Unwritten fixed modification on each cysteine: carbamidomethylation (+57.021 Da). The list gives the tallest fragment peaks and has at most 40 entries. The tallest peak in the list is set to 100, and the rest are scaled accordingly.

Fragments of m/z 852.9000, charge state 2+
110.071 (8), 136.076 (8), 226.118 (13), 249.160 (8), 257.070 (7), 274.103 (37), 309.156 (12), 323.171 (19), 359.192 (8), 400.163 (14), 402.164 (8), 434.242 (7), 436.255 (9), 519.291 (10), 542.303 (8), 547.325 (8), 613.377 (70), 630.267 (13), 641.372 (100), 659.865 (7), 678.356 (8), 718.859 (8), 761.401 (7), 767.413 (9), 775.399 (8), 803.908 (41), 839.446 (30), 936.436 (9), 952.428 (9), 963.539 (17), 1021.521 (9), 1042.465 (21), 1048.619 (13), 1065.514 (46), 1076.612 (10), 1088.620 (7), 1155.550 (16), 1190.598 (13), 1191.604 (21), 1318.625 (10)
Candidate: TGDLYICDGYLGVMK
Reliability: medium, 70%
Next best: TGDLYICDGYIGVMK [very low, 30%]
I/L variants: identical fragment masses.
Annotated peaks, taking the likeliest candidate:
mz,ion
136.076,imm(Y)
274.103,b_3+
434.242,y_4+
547.325,y_5+
767.413,y_7+
1042.465,y_9+
1155.550,y_10+
1318.625,y_11+

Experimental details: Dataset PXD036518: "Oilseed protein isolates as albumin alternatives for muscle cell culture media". The enzyme used for digestion was trypsin. Setup: Orbitrap Exploris 480, HCD.